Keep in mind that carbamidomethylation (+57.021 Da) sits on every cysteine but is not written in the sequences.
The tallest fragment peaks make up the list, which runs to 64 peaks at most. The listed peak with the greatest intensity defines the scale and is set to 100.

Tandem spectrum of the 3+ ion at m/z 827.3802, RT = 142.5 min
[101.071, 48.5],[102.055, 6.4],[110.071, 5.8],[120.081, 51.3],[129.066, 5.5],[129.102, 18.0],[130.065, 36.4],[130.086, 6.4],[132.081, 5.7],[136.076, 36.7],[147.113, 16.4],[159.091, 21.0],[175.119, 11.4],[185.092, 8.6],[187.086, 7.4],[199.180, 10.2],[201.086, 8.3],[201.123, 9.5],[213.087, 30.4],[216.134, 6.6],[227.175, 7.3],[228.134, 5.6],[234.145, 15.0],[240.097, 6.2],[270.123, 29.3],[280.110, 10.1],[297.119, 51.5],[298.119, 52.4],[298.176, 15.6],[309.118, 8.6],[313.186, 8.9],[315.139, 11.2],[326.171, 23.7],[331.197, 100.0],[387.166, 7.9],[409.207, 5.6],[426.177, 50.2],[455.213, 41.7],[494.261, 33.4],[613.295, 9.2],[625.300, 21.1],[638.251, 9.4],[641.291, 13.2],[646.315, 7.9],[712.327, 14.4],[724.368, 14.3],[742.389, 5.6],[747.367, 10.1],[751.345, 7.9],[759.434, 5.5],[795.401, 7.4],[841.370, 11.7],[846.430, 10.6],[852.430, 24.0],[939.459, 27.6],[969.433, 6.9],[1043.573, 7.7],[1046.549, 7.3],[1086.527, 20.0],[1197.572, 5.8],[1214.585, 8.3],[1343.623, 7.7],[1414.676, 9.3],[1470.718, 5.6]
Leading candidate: [Gln->pyro-Glu]-QWQPDIEWAEQFSGAVMYPSK
Est. probability: 0.99
Mods: cyclisation to pyroglutamate on the N-terminus
Molecular formula: C115H158N26O34S
Backbone bonds with an ion: 17 of 20
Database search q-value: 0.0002
Species: Mus musculus
Precursor neutral mass: 2479.119 Da
Fragment annotation:
mz,ion
101.071,imm(Q)
102.055,imm(E)
120.081,imm(F)
129.066,int GA
129.102,y1-H2O
130.086,y1-NH3
136.076,imm(Y)
147.113,y1
159.091,imm(W)
185.092,int PS
201.086,int AE
213.087,int PD
216.134,y2-H2O
228.134,int GAV
234.145,y2
270.123,a2
280.110,b2-H2O
298.119,b2
313.186,y3-H2O
326.171,int PDI
331.197,y3
387.166,int EWA
426.177,b3
455.213,int PDIE
494.261,y4
625.300,y5
638.251,b5
641.291,int PDIEW
712.327,int PDIEWA
724.368,y6
751.345,b6
795.401,y7
852.430,y8
939.459,y9
1086.527,y10
1214.585,y11
1343.623,y12
1414.676,y13

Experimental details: Taxon: Mus musculus. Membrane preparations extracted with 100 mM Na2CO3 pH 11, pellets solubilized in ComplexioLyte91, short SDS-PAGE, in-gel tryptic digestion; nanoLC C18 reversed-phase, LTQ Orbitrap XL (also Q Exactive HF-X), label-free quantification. The sample: genotype: wild type; material: intestine; extract: integral membrane fraction (carbonate-extracted); time: adult. Digestion: trypsin.